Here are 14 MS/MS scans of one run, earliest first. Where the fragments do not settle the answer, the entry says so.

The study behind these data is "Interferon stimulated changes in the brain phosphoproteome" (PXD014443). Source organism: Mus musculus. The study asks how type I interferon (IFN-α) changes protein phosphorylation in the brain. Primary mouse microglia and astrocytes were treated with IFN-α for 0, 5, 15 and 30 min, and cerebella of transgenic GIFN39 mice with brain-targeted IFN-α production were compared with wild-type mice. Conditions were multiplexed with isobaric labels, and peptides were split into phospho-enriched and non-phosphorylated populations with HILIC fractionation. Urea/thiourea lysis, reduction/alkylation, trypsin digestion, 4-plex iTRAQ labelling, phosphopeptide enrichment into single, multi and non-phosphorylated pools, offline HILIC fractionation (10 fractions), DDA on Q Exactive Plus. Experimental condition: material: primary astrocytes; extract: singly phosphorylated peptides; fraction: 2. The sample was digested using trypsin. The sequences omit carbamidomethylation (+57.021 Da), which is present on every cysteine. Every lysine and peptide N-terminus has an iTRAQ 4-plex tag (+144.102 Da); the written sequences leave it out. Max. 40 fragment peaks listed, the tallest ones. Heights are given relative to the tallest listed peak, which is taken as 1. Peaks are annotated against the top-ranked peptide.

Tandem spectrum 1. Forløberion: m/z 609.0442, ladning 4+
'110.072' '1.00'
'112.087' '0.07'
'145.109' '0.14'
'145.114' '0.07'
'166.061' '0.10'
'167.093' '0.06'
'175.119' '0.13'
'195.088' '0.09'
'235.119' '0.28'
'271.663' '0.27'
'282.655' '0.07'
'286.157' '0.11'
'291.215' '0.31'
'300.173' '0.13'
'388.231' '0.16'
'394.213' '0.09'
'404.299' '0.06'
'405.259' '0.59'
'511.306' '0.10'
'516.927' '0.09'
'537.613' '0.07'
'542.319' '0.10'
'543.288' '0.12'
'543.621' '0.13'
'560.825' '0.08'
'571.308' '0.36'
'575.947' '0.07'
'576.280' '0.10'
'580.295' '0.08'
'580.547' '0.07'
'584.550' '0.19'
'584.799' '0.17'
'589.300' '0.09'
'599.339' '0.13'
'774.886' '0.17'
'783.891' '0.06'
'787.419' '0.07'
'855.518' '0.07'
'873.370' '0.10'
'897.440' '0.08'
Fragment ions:
291.22 → y1 +K
405.26 → y2 +N
542.32 → y3 +H
271.66 → y3^2
599.34 → y4 +G
300.17 → y4^2
787.42 → y6 +ST
394.21 → y6^2
388.23 → y2-NH3
571.31 → b4-H3PO4
286.16 → b4-H3PO4^2
774.89 → b11-H3PO4^2
897.44 → b14-H3PO4^2
584.55 → prec-H3PO4^4
167.09 → internal GH-CO
195.09 → internal GH
110.07 → Imm-H
112.09 → Imm-R-NH3
145.11 → whole tag
584.80 → prec-H3PO4^4 iso1
Best hit: RSNS[+79.9663]PENKYSDSTGHNK, favoured or RS[+79.9663]NSPENKYSDSTGHNK, outside chance
The doubt is over which residue is modified.
Source protein: WW domain-containing adapter protein with coiled-coil (Wac, Q924H7)
Measured neutral mass: 2432.148 Da

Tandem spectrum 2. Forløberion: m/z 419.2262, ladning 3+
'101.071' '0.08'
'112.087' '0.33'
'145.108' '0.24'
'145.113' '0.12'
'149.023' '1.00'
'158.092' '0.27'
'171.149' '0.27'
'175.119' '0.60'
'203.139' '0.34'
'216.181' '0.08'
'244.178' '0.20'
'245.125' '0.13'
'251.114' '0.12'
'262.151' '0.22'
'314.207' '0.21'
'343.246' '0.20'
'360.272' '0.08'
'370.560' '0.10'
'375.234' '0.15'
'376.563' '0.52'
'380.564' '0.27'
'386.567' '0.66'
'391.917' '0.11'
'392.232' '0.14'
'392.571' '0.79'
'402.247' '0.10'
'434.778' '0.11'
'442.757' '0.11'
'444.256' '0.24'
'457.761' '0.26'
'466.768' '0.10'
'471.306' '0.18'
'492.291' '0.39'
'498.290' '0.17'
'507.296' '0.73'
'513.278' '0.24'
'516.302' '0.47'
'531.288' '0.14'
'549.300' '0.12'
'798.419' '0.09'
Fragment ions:
175.12 → y1 +R
262.15 → y2 +S
375.23 → y3 +L
244.18 → b1 +V
343.25 → b2 +V
471.31 → b3 +Q
314.21 → b4^2 +R
158.09 → y1-NH3
245.13 → y2-NH3
444.26 → y4-H3PO4
531.29 → y5-H3PO4
457.76 → y8-H3PO4^2
392.23 → b6-H3PO4^2
492.29 → b8-H3PO4^2
216.18 → a1
386.57 → prec-H3PO4^3
101.07 → Imm-Q
112.09 → Imm-R-NH3
145.11 → whole tag
Best hit: VVQRSS[+79.9663]LSR, probable or VVQRS[+79.9663]SLSR, outside chance
The doubt is over which residue is modified.
Elemental formula: C46[13C]3H91N17[15N]O18P
Error: +0.0 ppm
Source protein: Eukaryotic translation initiation factor 4 gamma 1 (Eif4g1, Q6NZJ6)
Measured neutral mass: 1254.657 Da

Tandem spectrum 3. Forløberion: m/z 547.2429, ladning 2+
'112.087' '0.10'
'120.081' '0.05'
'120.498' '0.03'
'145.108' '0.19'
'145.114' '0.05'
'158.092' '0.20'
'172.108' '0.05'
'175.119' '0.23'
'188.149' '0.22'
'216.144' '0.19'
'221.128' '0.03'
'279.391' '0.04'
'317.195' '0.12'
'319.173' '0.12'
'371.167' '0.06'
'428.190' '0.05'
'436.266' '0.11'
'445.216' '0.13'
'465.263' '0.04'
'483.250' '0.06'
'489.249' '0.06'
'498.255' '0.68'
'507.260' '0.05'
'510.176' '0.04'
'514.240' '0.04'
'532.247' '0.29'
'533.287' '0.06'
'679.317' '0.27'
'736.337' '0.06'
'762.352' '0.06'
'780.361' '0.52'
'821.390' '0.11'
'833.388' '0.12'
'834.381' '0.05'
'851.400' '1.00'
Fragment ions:
175.12 → y1 +R
319.17 → y3 +SG
216.14 → b1 +A
317.20 → b2 +T
158.09 → y1-NH3
445.22 → y5-H3PO4
532.25 → y6-H3PO4
679.32 → y7-H3PO4
780.36 → y8-H3PO4
533.29 → b4-H2O
821.39 → b8-H3PO4
188.15 → a1
436.27 → a3
498.26 → prec-H3PO4^2
112.09 → Imm-R-NH3
120.08 → Imm-F
145.11 → whole tag
Best hit: ATFSGS[+79.9663]SGR, favoured or ATFS[+79.9663]GSSGR, outside chance or ATFSGSS[+79.9663]GR, outside chance
The doubt is over which residue is modified.
Source protein: Insulin receptor substrate 2 (Irs2, P81122)
Measured neutral mass: 1092.471 Da

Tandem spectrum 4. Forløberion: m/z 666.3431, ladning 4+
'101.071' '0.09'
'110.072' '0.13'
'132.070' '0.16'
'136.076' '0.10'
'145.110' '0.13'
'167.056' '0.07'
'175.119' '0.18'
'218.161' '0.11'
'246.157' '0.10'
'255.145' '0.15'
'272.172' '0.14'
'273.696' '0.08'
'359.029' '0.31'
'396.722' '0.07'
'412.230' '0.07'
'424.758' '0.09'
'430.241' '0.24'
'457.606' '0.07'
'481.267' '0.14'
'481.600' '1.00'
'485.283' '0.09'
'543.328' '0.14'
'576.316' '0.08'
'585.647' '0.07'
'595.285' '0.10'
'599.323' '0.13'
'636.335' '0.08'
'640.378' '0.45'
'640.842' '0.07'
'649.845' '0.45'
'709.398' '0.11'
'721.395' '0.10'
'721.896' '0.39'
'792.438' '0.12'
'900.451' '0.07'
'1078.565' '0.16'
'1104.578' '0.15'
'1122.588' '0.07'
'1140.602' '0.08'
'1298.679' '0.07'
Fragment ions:
175.12 → y1 +R
272.17 → y2 +P
430.24 → y4 +GT
543.33 → y5 +L
640.38 → y6 +P
246.16 → b1 +T
595.29 → b4 +GYE
721.90 → b9^2
481.60 → b9^3
585.65 → b12^3 +PSQ
255.15 → y2-NH3
412.23 → y4-H2O
709.40 → y7-H3PO4
1122.59 → y11-H3PO4
218.16 → a1
485.28 → internal KDP
101.07 → Imm-Q
136.08 → Imm-Y
145.11 → whole tag
Best hit: TGYETSKKDPSQTS[+79.9663]PLGTPR, probable
Elemental formula: C103[13C]9H185N29[15N]3O40P
Error: +2.1 ppm
Source protein: Pleckstrin homology domain-containing family A member 6 (Plekha6, Q7TQG1)
Measured neutral mass: 2661.343 Da

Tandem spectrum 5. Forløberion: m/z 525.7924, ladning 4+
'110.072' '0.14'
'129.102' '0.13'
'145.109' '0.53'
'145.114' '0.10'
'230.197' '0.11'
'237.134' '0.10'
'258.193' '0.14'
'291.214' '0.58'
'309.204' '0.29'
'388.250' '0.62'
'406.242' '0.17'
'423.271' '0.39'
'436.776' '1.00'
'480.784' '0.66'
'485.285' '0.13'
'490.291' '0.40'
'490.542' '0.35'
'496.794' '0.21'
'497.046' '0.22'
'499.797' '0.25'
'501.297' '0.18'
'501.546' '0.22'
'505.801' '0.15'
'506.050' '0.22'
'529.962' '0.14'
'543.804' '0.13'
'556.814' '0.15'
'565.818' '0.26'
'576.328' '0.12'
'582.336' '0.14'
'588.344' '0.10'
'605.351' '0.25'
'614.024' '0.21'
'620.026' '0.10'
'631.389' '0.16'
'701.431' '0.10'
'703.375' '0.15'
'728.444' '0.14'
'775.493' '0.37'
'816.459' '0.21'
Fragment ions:
291.21 → y1 +K
406.24 → y2 +D
775.49 → y4 +PK
388.25 → y4^2
436.78 → y5^2 +P
258.19 → b1 +L
423.27 → b5^2
480.78 → b6^2 +D
816.46 → y11-H3PO4^2
565.82 → b8-H3PO4^2
230.20 → a1
501.30 → prec-H3PO4^4
485.29 → internal PKD
582.34 → internal PPKD
588.34 → internal LSKD
145.11 → whole tag
501.55 → prec-H3PO4^4 iso1
Best hit: LLSKDDTS[+79.9663]PPKDK, favoured or LLSKDDT[+79.9663]SPPKDK, outside chance
The doubt is over which residue is modified.
Source protein: Rho GTPase-activating protein 21 (Arhgap21, Q6DFV3)
Measured neutral mass: 2099.140 Da

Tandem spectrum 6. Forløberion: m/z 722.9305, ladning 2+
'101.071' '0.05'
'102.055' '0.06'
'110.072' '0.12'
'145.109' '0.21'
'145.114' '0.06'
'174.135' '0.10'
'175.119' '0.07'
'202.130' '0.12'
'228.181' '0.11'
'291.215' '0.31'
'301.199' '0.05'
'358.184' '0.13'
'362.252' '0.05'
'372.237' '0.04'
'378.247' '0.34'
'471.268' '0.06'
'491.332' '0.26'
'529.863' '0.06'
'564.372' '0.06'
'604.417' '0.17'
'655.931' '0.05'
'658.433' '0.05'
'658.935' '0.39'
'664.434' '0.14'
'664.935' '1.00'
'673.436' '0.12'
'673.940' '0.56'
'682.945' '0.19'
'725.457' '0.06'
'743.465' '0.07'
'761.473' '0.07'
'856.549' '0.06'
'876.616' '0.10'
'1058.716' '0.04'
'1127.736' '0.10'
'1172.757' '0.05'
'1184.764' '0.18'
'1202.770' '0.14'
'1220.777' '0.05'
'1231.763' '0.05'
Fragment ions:
291.22 → y1 +K
378.25 → y2 +S
491.33 → y3 +L
604.42 → y4 +I
876.62 → y5 +K
202.13 → b1 +G
1058.72 → y7-H3PO4
529.86 → y7-H3PO4^2
358.18 → b3-H3PO4
471.27 → b4-H3PO4
743.47 → b5-H3PO4
372.24 → b5-H3PO4^2
856.55 → b6-H3PO4
174.14 → a1
673.94 → prec-H3PO4^2
145.11 → whole tag
Best hit: GSS[+79.9663]LKILSK, probable
Elemental formula: C53[13C]9H114N14[15N]3O19P
Error: +2.6 ppm
Source protein: C-X-C chemokine receptor type 4 (Cxcr4, P70658)
Measured neutral mass: 1443.846 Da

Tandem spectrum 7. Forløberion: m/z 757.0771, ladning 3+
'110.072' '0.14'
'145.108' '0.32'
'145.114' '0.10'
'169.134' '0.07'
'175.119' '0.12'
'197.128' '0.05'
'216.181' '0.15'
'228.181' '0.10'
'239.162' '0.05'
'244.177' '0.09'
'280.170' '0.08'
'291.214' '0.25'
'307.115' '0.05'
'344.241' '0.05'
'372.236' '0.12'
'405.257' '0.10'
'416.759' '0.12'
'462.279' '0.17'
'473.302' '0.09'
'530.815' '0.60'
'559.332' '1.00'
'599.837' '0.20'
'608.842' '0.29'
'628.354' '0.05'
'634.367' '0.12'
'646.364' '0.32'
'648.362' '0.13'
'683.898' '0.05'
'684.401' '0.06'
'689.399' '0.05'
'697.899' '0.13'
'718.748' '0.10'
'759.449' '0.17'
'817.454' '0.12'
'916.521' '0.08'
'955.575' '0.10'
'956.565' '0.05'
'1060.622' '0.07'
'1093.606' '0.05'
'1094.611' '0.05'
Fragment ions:
291.21 → y1 +K
405.26 → y2 +N
462.28 → y3 +G
559.33 → y4 +P
280.17 → y4^2
646.36 → y5 +S
759.45 → y6 +L
955.58 → y8 +PV
244.18 → b1 +V
372.24 → b3 +GA
416.76 → b6^2 +STK
473.30 → b7^2 +L
1060.62 → b8 +D
530.82 → b8^2
628.35 → y5-H2O
608.84 → b10-H3PO4^2
216.18 → a1
344.24 → a3
169.13 → internal PV-CO
197.13 → internal PV
145.11 → whole tag
Best hit: VGASTKLDSS[+79.9663]PVLSPGNK, probable or VGASTKLDS[+79.9663]SPVLSPGNK, outside chance
The doubt is over which residue is modified.
Elemental formula: C87[13C]9H166N24[15N]3O33P
Error: +0.1 ppm
Source protein: Misshapen-like kinase 1 (Mink1, Q9JM52)
Measured neutral mass: 2268.209 Da

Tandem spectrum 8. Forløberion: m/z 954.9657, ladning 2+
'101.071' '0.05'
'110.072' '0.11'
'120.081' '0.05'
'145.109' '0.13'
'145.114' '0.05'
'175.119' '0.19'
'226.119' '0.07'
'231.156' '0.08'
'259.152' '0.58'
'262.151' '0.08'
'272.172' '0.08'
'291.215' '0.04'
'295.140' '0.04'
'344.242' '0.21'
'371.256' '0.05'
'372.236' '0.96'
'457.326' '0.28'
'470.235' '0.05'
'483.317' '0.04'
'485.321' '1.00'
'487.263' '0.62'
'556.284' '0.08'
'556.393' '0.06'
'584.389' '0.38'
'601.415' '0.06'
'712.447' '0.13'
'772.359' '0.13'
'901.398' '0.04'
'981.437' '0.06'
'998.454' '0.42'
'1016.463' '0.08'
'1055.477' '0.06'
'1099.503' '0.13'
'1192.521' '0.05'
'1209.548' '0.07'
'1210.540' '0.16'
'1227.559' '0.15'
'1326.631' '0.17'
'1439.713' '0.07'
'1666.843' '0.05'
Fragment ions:
175.12 → y1 +R
262.15 → y2 +S
487.26 → y4 +PQ
259.15 → b1 +N
372.24 → b2 +I
485.32 → b3 +L
584.39 → b4 +V
712.45 → b5 +Q
470.24 → y4-NH3
556.28 → y5-H3PO4
772.36 → y7-H3PO4
901.40 → y8-H3PO4
998.45 → y9-H3PO4
1099.50 → y10-H3PO4
1227.56 → y11-H3PO4
1326.63 → y12-H3PO4
1439.71 → y13-H3PO4
231.16 → a1
344.24 → a2
457.33 → a3
556.39 → a4
226.12 → internal PQ
101.07 → Imm-Q
145.11 → whole tag
Best hit: NILVQTPESES[+79.9663]PQSR, secure
Elemental formula: C74[13C]3H130N22[15N]O31P
Error: +3.0 ppm
Source protein: E3 ubiquitin-protein ligase TRIM9 (Trim9, Q8C7M3)
Measured neutral mass: 1907.917 Da

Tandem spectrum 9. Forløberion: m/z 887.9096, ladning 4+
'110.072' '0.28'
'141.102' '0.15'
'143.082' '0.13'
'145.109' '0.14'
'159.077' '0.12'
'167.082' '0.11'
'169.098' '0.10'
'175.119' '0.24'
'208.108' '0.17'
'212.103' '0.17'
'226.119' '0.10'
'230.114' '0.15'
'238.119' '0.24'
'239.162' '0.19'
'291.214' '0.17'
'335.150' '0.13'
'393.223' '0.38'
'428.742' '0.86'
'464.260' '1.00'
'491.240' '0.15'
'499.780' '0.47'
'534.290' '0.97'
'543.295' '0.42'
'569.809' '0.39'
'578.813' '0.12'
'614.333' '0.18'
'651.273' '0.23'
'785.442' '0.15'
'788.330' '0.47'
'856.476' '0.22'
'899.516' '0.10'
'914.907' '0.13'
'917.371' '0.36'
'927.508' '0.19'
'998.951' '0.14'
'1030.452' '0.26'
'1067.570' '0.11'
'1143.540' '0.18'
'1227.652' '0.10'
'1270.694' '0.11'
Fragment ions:
175.12 → y1 +R
335.15 → y2 +C
491.24 → y4 +GV
651.27 → y5 +C
788.33 → y6 +H
917.37 → y7 +E
1030.45 → y8 +L
1143.54 → y9 +L
914.91 → y17^2
998.95 → y19^2 +PA
785.44 → b7
393.22 → b7^2
856.48 → b8 +A
428.74 → b8^2
927.51 → b9 +A
464.26 → b9^2
499.78 → b10^2 +A
543.30 → b11^2 +S
578.81 → b12^2 +A
1227.65 → b13 +A
614.33 → b13^2
1067.57 → b11-H2O
534.29 → b11-H2O^2
569.81 → b12-H2O^2
899.52 → a9
141.10 → internal PA-CO
143.08 → internal AA
159.08 → internal AS
169.10 → internal PA
212.10 → internal AAS-H2O
226.12 → internal PAG
230.11 → internal AAS
110.07 → Imm-H
145.11 → whole tag
Best hit: RPAASSAAAASAAASS[+79.9663]PAGGGGEAQELLEHCGVCR, probable or RPAASSAAAASAAAS[+79.9663]SPAGGGGEAQELLEHCGVCR, outside chance
The doubt is over which residue is modified.
Elemental formula: C137[13C]3H231N47[15N]O54PS2
Error: +1.1 ppm
Source protein: Transcription intermediary factor 1-beta (Trim28, Q62318)
Measured neutral mass: 3547.609 Da

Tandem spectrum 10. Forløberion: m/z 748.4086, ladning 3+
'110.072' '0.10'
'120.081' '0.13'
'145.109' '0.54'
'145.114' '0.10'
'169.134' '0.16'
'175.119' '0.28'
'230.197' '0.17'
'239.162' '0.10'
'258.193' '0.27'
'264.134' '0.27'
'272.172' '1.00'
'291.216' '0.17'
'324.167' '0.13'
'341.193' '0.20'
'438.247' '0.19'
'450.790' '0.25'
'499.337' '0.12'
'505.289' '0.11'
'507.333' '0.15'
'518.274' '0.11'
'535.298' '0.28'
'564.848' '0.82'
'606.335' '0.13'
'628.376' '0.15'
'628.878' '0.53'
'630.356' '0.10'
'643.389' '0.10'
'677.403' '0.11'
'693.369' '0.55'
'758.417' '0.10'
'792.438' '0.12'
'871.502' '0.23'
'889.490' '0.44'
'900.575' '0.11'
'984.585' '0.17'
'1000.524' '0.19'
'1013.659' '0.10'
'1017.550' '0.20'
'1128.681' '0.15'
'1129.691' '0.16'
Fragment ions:
175.12 → y1 +R
272.17 → y2 +P
258.19 → b1 +I
499.34 → b3 +LQ
628.38 → b4 +E
900.58 → b5 +K
450.79 → b5^2
1013.66 → b6 +L
507.33 → b6^2
1128.68 → b7 +D
564.85 → b7^2
628.88 → b8^2 +Q
677.40 → b9^2 +P
341.19 → y3-H3PO4
438.25 → y4-H3PO4
535.30 → y5-H3PO4
606.34 → y6-H3PO4
693.37 → y7-H3PO4
792.44 → y8-H3PO4
889.49 → y9-H3PO4
1017.55 → y10-H3PO4
230.20 → a1
630.36 → internal EKLD
643.39 → internal LQEK
145.11 → whole tag
1129.69 → b7 iso1
Best hit: ILQEKLDQPVSAPPS[+79.9663]PR, secure
Elemental formula: C91[13C]6H164N25[15N]2O31P
Error: +3.3 ppm
Source protein: Coiled-coil domain-containing protein 6 (Ccdc6, D3YZP9)
Measured neutral mass: 2242.204 Da

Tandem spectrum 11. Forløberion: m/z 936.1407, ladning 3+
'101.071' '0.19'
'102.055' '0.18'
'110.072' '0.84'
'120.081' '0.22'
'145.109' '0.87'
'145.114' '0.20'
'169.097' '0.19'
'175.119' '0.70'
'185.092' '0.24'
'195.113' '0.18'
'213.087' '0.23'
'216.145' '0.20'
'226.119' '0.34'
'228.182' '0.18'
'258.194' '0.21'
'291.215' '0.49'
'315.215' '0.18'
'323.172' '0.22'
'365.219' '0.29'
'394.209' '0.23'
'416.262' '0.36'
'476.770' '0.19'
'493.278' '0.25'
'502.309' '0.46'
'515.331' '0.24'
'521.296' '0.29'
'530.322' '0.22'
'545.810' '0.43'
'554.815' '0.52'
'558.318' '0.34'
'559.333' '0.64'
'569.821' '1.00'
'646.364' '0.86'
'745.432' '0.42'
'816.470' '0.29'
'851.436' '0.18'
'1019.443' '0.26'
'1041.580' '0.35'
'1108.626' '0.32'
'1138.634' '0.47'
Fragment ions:
291.22 → y1 +K
502.31 → y3 +PN
559.33 → y4 +G
646.36 → y5 +S
745.43 → y6 +V
816.47 → y7 +A
1041.58 → y9 +PQ
521.30 → y9^2
1138.63 → y10 +P
569.82 → y10^2
258.19 → b1 +L
416.26 → b3 +SA
515.33 → b4 +V
169.10 → internal AP
195.11 → internal PP
226.12 → internal PQ
323.17 → internal PPQ
365.22 → internal PPVA
394.21 → internal APPQ
493.28 → internal PPQAV
101.07 → Imm-Q
145.11 → whole tag
Best hit: LSAVSS[+79.9663]RPTT[+79.9663]PPVAPPQAVSGPNK, outside chance or LSAVS[+79.9663]SRPTT[+79.9663]PPVAPPQAVSGPNK, outside chance or LSAVS[+79.9663]S[+79.9663]RPTTPPVAPPQAVSGPNK, outside chance or LSAVSSRPT[+79.9663]T[+79.9663]PPVAPPQAVSGPNK, outside chance
The doubt is over which residue is modified.
Measured neutral mass: 2805.400 Da

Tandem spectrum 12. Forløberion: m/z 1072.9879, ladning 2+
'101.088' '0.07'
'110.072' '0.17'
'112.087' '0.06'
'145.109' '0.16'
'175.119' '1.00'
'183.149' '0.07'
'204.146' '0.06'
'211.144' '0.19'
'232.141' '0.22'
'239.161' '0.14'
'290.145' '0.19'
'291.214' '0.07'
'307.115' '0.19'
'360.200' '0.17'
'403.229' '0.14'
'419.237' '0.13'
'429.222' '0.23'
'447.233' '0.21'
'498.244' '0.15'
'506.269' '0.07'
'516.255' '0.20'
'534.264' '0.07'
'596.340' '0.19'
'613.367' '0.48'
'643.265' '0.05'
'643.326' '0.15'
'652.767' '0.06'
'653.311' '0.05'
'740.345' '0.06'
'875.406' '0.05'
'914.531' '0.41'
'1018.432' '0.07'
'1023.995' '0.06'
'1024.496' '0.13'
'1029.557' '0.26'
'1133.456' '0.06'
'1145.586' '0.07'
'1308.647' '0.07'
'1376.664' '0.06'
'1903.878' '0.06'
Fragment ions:
175.12 → y1 +R
290.15 → y2 +D
403.23 → y3 +I
613.37 → y5 +PL
914.53 → y8 +STL
1029.56 → y9 +D
232.14 → b1 +S
360.20 → b2 +Q
447.23 → b3 +S
534.26 → b4 +S
596.34 → y5-NH3
1376.66 → y12-H3PO4
429.22 → b3-H2O
516.26 → b4-H2O
653.31 → b5-H2O
740.35 → b6-H3PO4
1018.43 → b8-H3PO4
1133.46 → b9-H3PO4
204.15 → a1
419.24 → a3
506.27 → a4
1024.00 → prec-H3PO4^2
183.15 → internal LP-CO
211.14 → internal LP
110.07 → Imm-H
112.09 → Imm-R-NH3
145.11 → whole tag
1024.50 → prec-H3PO4^2 iso1
Best hit: SQSSHS[+79.9663]YDDSTLPLIDR, probable
Elemental formula: C84[13C]3H138N24[15N]O36P
Error: +3.1 ppm
Source protein: Catenin delta-1 (Ctnnd1, P30999)
Measured neutral mass: 2143.961 Da

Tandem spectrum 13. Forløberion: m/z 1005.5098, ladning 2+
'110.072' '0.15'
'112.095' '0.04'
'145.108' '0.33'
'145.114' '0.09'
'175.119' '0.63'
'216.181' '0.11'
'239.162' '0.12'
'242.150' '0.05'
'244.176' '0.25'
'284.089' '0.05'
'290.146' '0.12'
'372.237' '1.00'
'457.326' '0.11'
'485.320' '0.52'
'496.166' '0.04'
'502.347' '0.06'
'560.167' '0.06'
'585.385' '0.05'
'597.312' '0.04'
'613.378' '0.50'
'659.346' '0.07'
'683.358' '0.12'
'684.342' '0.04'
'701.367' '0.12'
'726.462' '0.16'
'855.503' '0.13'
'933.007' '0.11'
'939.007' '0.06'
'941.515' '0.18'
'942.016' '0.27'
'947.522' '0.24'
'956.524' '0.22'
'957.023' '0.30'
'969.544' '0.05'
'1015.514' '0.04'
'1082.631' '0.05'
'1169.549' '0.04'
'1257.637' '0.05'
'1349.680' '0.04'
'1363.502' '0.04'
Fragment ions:
175.12 → y1 +R
290.15 → y2 +D
244.18 → b1 +V
372.24 → b2 +Q
485.32 → b3 +I
613.38 → b4 +Q
726.46 → b5 +L
855.50 → b6 +E
969.54 → b7 +N
1082.63 → b8 +L
701.37 → y6-H3PO4
216.18 → a1
457.33 → a3
585.39 → a4
956.52 → prec-H3PO4^2
242.15 → internal QI
145.11 → whole tag
957.02 → prec-H3PO4^2 iso1
Best hit: VQIQLENLES[+79.9663]SVRDR, uncertain or VQIQLENLESS[+79.9663]VRDR, uncertain
The doubt is over which residue is modified.
Source protein: Plexin-B1 (Plxnb1, Q8CJH3)
Measured neutral mass: 2009.005 Da

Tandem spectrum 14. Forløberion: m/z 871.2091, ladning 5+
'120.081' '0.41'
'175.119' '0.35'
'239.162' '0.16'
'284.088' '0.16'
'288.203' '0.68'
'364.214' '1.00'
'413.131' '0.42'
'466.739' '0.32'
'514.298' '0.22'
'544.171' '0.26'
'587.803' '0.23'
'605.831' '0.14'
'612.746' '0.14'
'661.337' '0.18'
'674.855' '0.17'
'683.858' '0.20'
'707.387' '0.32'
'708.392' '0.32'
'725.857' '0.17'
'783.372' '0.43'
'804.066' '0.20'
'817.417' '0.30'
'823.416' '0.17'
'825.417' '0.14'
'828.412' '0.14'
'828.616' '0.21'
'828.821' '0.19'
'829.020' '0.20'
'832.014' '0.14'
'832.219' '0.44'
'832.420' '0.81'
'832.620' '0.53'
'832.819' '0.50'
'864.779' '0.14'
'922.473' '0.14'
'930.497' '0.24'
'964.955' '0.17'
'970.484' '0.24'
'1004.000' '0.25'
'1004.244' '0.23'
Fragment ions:
175.12 → y1 +R
288.20 → y2 +L
514.30 → y4 +PE
364.21 → y6^2 +GR
605.83 → y11^2
466.74 → b8^2
587.80 → b10^2 +LE
661.34 → b11^2 +F
725.86 → b12^2 +E
783.37 → b13^2 +D
804.07 → b20^3
825.42 → y7-NH3
922.47 → y8-NH3
683.86 → y13-H3PO4^2
120.08 → Imm-F
Best hit: SGFARPGDLEFEDFSQVINRVPS[+79.9663]DSS[+79.9663]LGTPDGRPELR, outside chance or SGFARPGDLEFEDFS[+79.9663]QVINRVPSDSS[+79.9663]LGTPDGRPELR, outside chance or SGFARPGDLEFEDFSQVINRVPS[+79.9663]DS[+79.9663]SLGTPDGRPELR, outside chance or SGFARPGDLEFEDFS[+79.9663]QVINRVPSDS[+79.9663]SLGTPDGRPELR, outside chance
The doubt is over which residue is modified.
Measured neutral mass: 4351.009 Da